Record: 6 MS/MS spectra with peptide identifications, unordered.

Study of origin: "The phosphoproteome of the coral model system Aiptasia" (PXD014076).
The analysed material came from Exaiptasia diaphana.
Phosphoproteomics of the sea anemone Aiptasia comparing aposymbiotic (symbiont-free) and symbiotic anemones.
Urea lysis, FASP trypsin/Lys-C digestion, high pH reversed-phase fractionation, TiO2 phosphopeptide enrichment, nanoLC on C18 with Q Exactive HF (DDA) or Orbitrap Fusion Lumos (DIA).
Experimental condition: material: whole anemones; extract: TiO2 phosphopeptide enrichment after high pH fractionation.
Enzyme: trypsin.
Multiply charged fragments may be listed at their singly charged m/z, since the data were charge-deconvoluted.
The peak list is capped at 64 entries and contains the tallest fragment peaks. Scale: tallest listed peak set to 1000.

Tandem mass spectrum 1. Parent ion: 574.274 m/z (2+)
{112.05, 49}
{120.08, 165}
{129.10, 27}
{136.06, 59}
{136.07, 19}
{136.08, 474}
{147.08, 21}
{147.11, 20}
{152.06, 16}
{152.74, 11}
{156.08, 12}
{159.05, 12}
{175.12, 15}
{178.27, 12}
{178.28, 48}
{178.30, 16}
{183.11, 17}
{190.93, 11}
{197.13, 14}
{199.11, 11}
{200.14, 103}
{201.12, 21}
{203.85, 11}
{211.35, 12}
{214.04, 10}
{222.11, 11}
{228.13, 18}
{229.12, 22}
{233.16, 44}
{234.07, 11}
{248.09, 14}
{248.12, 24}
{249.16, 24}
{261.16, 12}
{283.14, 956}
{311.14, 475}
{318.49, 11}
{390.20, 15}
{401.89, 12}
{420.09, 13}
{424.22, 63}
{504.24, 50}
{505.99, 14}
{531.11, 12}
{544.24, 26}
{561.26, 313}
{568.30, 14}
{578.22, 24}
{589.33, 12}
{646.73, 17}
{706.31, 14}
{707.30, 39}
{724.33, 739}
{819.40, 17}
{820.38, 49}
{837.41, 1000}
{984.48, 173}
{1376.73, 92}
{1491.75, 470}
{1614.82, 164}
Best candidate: YFLYGNNEK, very strong
Modifications: none
Formula: C54H74N12O16
Measured neutral mass: 1146.533 Da
Order not shown by the fragments: N7-E8
Interpreted peaks:
{112.05, 49} ?
{120.08, 165} F immonium
{129.10, 27} y1-H2O
{136.06, 59} ?
{136.07, 19} ?
{136.08, 474} Y immonium
{147.08, 21} ?
{147.11, 20} y1
{152.06, 16} ?
{152.74, 11} ?
{156.08, 12} ?
{159.05, 12} ?
{175.12, 15} ?
{178.27, 12} ?
{178.28, 48} ?
{178.30, 16} ?
{183.11, 17} ?
{190.93, 11} ?
{197.13, 14} ?
{199.11, 11} ?
{200.14, 103} ?
{201.12, 21} ?
{203.85, 11} ?
{211.35, 12} ?
{214.04, 10} ?
{222.11, 11} ?
{228.13, 18} ?
{229.12, 22} ?
{233.16, 44} internal FL-CO
{234.07, 11} ?
{248.09, 14} ?
{248.12, 24} ?
{249.16, 24} ?
{261.16, 12} internal FL
{283.14, 956} a2
{311.14, 475} b2
{318.49, 11} ?
{390.20, 15} y3
{401.89, 12} ?
{420.09, 13} ?
{424.22, 63} b3
{504.24, 50} y4
{505.99, 14} ?
{531.11, 12} ?
{544.24, 26} y5-NH3
{561.26, 313} y5
{568.30, 14} ?
{578.22, 24} ?
{589.33, 12} ?
{646.73, 17} ?
{706.31, 14} y6-H2O
{707.30, 39} y6-NH3
{724.33, 739} y6
{819.40, 17} y7-H2O
{820.38, 49} y7-NH3
{837.41, 1000} y7
{984.48, 173} y8
{1376.73, 92} ?
{1491.75, 470} ?
{1614.82, 164} ?

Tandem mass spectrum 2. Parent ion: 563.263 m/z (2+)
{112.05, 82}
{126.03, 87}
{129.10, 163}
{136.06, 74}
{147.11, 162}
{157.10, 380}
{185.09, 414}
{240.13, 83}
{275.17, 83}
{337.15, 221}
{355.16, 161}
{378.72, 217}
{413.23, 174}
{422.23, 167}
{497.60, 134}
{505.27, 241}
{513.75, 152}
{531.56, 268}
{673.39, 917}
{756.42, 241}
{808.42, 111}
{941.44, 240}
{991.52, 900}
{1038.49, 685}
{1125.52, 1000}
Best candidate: SPST[Phospho]PSTLQK, very strong
Modifications: phosphorylation on T4
Formula: C44H77N12O20P
Measured neutral mass: 1124.511 Da
Order not shown by the fragments: S3-T4, P5-L8
Interpreted peaks:
{112.05, 82} ?
{126.03, 87} ?
{129.10, 163} y1-H2O
{136.06, 74} ?
{147.11, 162} y1
{157.10, 380} a2
{185.09, 414} b2
{240.13, 83} ?
{275.17, 83} y2
{337.15, 221} ?
{355.16, 161} b4-H3PO4
{378.72, 217} y7-H3PO4++
{413.23, 174} ?
{422.23, 167} y8-H3PO4++
{497.60, 134} ?
{505.27, 241} ?
{513.75, 152} ?
{531.56, 268} ?
{673.39, 917} y6
{756.42, 241} y7-H3PO4
{808.42, 111} ?
{941.44, 240} y8
{991.52, 900} ?
{1038.49, 685} y9
{1125.52, 1000} p

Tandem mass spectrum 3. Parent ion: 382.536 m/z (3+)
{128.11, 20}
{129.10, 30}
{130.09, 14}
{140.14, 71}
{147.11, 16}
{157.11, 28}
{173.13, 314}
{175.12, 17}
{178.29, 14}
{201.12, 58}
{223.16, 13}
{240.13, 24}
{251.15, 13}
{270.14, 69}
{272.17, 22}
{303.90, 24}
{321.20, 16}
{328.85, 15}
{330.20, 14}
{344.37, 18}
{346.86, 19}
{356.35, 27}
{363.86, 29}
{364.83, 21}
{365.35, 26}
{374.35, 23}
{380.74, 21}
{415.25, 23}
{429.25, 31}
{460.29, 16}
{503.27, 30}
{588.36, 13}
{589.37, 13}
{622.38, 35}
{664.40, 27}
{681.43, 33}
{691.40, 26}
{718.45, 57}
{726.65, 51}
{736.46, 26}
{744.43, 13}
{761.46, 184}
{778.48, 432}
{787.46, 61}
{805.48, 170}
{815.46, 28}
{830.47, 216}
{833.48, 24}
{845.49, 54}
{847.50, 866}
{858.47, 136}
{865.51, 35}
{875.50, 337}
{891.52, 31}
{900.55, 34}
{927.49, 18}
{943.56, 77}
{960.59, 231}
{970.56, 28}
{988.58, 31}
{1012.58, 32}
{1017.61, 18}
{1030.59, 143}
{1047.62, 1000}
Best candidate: SIS[Phospho]PPRRPR, strong / S[Phospho]ISPPRRPR, very weak
Modifications: phosphorylation on S3
Formula: C45H81N18O15P
Taxon: Exaiptasia diaphana
Measured neutral mass: 1144.586 Da
Order not shown by the fragments: S1-I2, P5-R7
Interpreted peaks, taking the likeliest candidate:
{128.11, 20} ?
{129.10, 30} ?
{130.09, 14} ?
{140.14, 71} ?
{147.11, 16} ?
{157.11, 28} y1-H2O
{173.13, 314} a2
{175.12, 17} y1
{178.29, 14} ?
{201.12, 58} b2
{223.16, 13} ?
{240.13, 24} ?
{251.15, 13} ?
{270.14, 69} b3-H3PO4
{272.17, 22} y2
{303.90, 24} ?
{321.20, 16} ?
{328.85, 15} ?
{330.20, 14} ?
{344.37, 18} ?
{346.86, 19} ?
{356.35, 27} ?
{363.86, 29} ?
{364.83, 21} ?
{365.35, 26} ?
{374.35, 23} ?
{380.74, 21} ?
{415.25, 23} ?
{429.25, 31} ?
{460.29, 16} ?
{503.27, 30} ?
{588.36, 13} ?
{589.37, 13} ?
{622.38, 35} ?
{664.40, 27} y5-NH3
{681.43, 33} y5
{691.40, 26} ?
{718.45, 57} ?
{726.65, 51} ?
{736.46, 26} ?
{744.43, 13} ?
{761.46, 184} y6-NH3
{778.48, 432} y6
{787.46, 61} ?
{805.48, 170} ?
{815.46, 28} ?
{830.47, 216} ?
{833.48, 24} ?
{845.49, 54} ?
{847.50, 866} y7-H3PO4
{858.47, 136} ?
{865.51, 35} ?
{875.50, 337} ?
{891.52, 31} ?
{900.55, 34} ?
{927.49, 18} ?
{943.56, 77} ?
{960.59, 231} y8-H3PO4
{970.56, 28} ?
{988.58, 31} ?
{1012.58, 32} ?
{1017.61, 18} ?
{1030.59, 143} ?
{1047.62, 1000} ?

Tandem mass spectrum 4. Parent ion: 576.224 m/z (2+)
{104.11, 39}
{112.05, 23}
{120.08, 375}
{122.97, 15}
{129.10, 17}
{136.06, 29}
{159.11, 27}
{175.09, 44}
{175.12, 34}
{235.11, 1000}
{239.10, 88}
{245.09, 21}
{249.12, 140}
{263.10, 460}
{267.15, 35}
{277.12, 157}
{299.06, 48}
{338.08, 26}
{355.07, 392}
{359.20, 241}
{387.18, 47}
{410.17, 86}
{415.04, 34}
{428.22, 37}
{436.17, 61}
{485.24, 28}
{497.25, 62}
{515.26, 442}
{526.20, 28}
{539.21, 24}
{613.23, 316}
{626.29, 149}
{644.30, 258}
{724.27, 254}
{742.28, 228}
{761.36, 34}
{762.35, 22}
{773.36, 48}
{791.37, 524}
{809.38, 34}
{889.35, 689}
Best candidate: DFFESS[Phospho]PSR, very strong
Modifications: phosphorylation on S6
Formula: C47H67N12O20P
Measured neutral mass: 1150.433 Da
Order not shown by the fragments: D1-F2, P7-S8
Interpreted peaks:
{104.11, 39} ?
{112.05, 23} ?
{120.08, 375} F immonium
{122.97, 15} ?
{129.10, 17} ?
{136.06, 29} ?
{159.11, 27} ?
{175.09, 44} ?
{175.12, 34} y1
{235.11, 1000} a2
{239.10, 88} ?
{245.09, 21} b2-H2O
{249.12, 140} internal FE-CO
{263.10, 460} b2
{267.15, 35} ?
{277.12, 157} internal FE
{299.06, 48} ?
{338.08, 26} ?
{355.07, 392} ?
{359.20, 241} y3
{387.18, 47} ?
{410.17, 86} b3
{415.04, 34} ?
{428.22, 37} y4-H3PO4
{436.17, 61} y7-H2O++
{485.24, 28} ?
{497.25, 62} ?
{515.26, 442} y5-H3PO4
{526.20, 28} y4
{539.21, 24} b4
{613.23, 316} y5
{626.29, 149} ?
{644.30, 258} y6-H3PO4
{724.27, 254} y6-H2O
{742.28, 228} y6
{761.36, 34} ?
{762.35, 22} ?
{773.36, 48} ?
{791.37, 524} y7-H3PO4
{809.38, 34} ?
{889.35, 689} y7

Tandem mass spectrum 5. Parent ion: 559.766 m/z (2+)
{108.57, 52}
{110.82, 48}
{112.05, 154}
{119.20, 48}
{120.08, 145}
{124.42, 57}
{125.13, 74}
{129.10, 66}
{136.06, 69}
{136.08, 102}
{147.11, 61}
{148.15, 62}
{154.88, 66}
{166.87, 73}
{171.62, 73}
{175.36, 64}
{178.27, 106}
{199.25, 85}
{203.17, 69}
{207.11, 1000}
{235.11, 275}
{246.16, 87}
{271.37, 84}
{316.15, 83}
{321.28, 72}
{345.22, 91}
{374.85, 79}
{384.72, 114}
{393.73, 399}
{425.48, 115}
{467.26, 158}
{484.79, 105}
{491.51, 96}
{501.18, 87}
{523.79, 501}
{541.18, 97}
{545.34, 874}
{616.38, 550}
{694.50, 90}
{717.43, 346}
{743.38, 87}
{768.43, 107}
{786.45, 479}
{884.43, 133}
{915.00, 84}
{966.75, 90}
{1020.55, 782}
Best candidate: SFS[Phospho]TASIVAR, very strong
Modifications: phosphorylation on S3
Formula: C45H76N13O18P
Taxon: Exaiptasia diaphana
Measured neutral mass: 1117.517 Da
Order not shown by the fragments: S1-F2, S6-I7, A9-R10
Interpreted peaks:
{108.57, 52} ?
{110.82, 48} ?
{112.05, 154} ?
{119.20, 48} ?
{120.08, 145} F immonium
{124.42, 57} ?
{125.13, 74} ?
{129.10, 66} ?
{136.06, 69} ?
{136.08, 102} ?
{147.11, 61} ?
{148.15, 62} ?
{154.88, 66} ?
{166.87, 73} ?
{171.62, 73} ?
{175.36, 64} ?
{178.27, 106} ?
{199.25, 85} ?
{203.17, 69} ?
{207.11, 1000} a2
{235.11, 275} b2
{246.16, 87} y2
{271.37, 84} ?
{316.15, 83} ?
{321.28, 72} ?
{345.22, 91} y3
{374.85, 79} ?
{384.72, 114} ?
{393.73, 399} y8-H3PO4++
{425.48, 115} ?
{467.26, 158} y9-H3PO4++
{484.79, 105} ?
{491.51, 96} ?
{501.18, 87} ?
{523.79, 501} ?
{541.18, 97} ?
{545.34, 874} y5
{616.38, 550} y6
{694.50, 90} ?
{717.43, 346} y7
{743.38, 87} ?
{768.43, 107} ?
{786.45, 479} y8-H3PO4
{884.43, 133} y8
{915.00, 84} ?
{966.75, 90} ?
{1020.55, 782} ?

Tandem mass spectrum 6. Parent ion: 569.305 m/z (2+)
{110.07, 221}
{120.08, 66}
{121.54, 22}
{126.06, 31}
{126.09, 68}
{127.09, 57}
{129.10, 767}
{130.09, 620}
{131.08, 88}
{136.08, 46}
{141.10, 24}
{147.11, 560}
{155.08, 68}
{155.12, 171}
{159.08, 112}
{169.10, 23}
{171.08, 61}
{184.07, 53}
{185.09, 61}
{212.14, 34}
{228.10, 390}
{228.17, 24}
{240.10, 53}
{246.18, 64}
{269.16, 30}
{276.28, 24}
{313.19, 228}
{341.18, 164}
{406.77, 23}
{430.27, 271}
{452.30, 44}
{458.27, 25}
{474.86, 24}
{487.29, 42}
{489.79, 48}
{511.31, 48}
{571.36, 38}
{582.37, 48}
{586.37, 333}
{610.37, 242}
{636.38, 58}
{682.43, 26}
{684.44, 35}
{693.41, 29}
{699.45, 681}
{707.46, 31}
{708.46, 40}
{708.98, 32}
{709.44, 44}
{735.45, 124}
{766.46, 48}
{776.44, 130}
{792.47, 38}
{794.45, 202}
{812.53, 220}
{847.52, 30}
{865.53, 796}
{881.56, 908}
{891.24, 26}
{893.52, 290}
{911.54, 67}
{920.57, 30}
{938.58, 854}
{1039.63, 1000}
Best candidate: TGS[Phospho]LIRPSVK, very strong
Modifications: phosphorylation on S3
Formula: C46H85N14O17P
Taxon: Exaiptasia diaphana
Measured neutral mass: 1136.595 Da
Order not shown by the fragments: T1-G2, P7-S8
Interpreted peaks:
{110.07, 221} ?
{120.08, 66} ?
{121.54, 22} ?
{126.06, 31} ?
{126.09, 68} ?
{127.09, 57} ?
{129.10, 767} y1-H2O
{130.09, 620} y1-NH3
{131.08, 88} a2
{136.08, 46} ?
{141.10, 24} ?
{147.11, 560} y1
{155.08, 68} ?
{155.12, 171} ?
{159.08, 112} b2
{169.10, 23} ?
{171.08, 61} ?
{184.07, 53} ?
{185.09, 61} internal PS
{212.14, 34} ?
{228.10, 390} b3-H3PO4
{228.17, 24} y2-H2O
{240.10, 53} ?
{246.18, 64} y2
{269.16, 30} ?
{276.28, 24} ?
{313.19, 228} ?
{341.18, 164} b4-H3PO4
{406.77, 23} y7++
{430.27, 271} y4
{452.30, 44} ?
{458.27, 25} ?
{474.86, 24} ?
{487.29, 42} ?
{489.79, 48} ?
{511.31, 48} ?
{571.36, 38} ?
{582.37, 48} ?
{586.37, 333} y5
{610.37, 242} b6-H3PO4
{636.38, 58} ?
{682.43, 26} y6-NH3
{684.44, 35} ?
{693.41, 29} ?
{699.45, 681} y6
{707.46, 31} ?
{708.46, 40} ?
{708.98, 32} ?
{709.44, 44} ?
{735.45, 124} ?
{766.46, 48} ?
{776.44, 130} ?
{792.47, 38} ?
{794.45, 202} b8-H3PO4
{812.53, 220} y7
{847.52, 30} ?
{865.53, 796} ?
{881.56, 908} y8-H3PO4
{891.24, 26} ?
{893.52, 290} b9-H3PO4
{911.54, 67} ?
{920.57, 30} ?
{938.58, 854} y9-H3PO4
{1039.63, 1000} ?